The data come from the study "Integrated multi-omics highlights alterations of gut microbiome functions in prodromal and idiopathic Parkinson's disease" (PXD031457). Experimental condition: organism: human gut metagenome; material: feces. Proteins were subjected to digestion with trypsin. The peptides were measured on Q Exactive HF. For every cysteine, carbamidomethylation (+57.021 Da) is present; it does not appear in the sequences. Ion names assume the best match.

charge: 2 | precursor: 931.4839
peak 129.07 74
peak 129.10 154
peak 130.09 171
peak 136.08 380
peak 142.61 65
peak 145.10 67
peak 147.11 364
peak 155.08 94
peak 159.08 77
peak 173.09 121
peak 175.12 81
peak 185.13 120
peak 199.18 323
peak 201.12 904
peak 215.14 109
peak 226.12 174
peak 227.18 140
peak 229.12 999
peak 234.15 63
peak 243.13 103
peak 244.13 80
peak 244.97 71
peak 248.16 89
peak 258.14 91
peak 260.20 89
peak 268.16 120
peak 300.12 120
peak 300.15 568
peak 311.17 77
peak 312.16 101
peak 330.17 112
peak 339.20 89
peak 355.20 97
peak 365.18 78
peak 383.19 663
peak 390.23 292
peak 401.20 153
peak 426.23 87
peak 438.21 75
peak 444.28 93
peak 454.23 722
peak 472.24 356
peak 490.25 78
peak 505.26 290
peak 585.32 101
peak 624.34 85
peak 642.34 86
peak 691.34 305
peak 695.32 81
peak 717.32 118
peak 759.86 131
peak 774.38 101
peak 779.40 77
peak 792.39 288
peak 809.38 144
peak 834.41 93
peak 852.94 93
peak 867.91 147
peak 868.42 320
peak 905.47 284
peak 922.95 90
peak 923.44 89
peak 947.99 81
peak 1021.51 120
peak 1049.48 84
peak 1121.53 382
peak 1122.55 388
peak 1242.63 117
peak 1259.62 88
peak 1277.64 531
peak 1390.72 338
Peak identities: y1-H2O at 129.10, y1-NH3 at 130.09, imm(Y) at 136.08, y1 at 147.11, int AS at 159.08, a2 at 201.12, b2 at 229.12, int KD at 244.13, int EK at 258.14, y2 at 260.20, b3-H2O at 339.20, b4-H2O at 454.23, b4 at 472.24, b5 at 585.32, y6-H2O at 624.34, y6 at 642.34, prec-NH3++ at 922.95, prec-NH3++ 13C at 923.44, b9 at 1121.53, b9 13C at 1122.55, y11-H2O at 1259.62, y11 at 1277.64, y12 at 1390.72
Ranked matches:
1. VEKDLRCYGVASSHLK | highly likely, 90%
Modifications: only the fixed ones
Chemical formula: C80H132N24O25S
Mass error: +0.9 ppm
Explained intensity: 48%
Backbone bonds with an ion: 7 of 15
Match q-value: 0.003
Precursor neutral mass: 1860.953 Da
Order not shown by the fragments: V1-E2, K3-D4, R6-G9, A11-H14